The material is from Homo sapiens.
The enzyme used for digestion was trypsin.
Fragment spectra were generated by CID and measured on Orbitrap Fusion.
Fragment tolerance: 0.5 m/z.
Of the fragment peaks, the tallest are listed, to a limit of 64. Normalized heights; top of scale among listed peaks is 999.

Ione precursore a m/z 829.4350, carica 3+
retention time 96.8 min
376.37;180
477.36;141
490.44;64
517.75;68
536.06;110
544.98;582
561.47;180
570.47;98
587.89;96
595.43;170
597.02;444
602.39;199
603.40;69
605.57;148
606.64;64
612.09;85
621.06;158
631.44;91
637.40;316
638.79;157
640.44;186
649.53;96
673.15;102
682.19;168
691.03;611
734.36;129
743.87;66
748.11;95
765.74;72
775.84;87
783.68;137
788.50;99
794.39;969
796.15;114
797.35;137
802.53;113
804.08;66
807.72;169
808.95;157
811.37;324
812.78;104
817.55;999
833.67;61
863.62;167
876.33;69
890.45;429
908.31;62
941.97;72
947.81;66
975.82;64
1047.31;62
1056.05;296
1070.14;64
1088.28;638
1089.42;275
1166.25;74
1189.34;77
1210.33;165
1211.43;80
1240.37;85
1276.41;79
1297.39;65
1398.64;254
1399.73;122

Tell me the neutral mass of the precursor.
The neutral mass is 2485.283 Da, from (m/z − 1.00728) × 3.

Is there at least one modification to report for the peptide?
Yes. Mods: a TMT 6/10/11-plex tag on the N-terminus and a TMT 6/10/11-plex tag on K19.

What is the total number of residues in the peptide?
The peptide is 19 residues long.

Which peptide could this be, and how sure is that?
[TMT6plex]-LFFPSSSGSASTPQEEQTK[TMT6plex] (almost certain)

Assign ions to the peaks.
376.37 is y1 | 477.36 is y2 | 605.57 is y3 | 863.62 is y5 | 1088.28 is y7 | 544.98 is y7²⁺ | 595.43 is y8²⁺ | 638.79 is y9²⁺ | 833.67 is y14²⁺ | 490.44 is b2 | 637.40 is b3 | 570.47 is b9²⁺ | 649.53 is b11²⁺ | 1398.64 is b12 | 812.78 is b14²⁺ | 1056.05 is b18²⁺ | 890.45 is b6-H2O | 561.47 is b9-H2O²⁺ | 597.02 is b10-H2O²⁺ | 640.44 is b11-H2O²⁺ | 691.03 is b12-H2O²⁺ | 1047.31 is b18-H2O²⁺ | 734.36 is y4 or b4 | 606.64 is y3+i | 1089.42 is y7+i | 1399.73 is b12+i

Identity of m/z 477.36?
m/z 477.36 = y2; the last 2 residues (TK), charge 1+.

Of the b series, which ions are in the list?
b2, b3, b9, b11, b12, b14 and b18.

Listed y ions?
y1, y2, y3, y5, y7, y8, y9 and y14.

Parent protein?
Ubiquitin carboxyl-terminal hydrolase 19 (USP19, O94966), residues 80 to 98.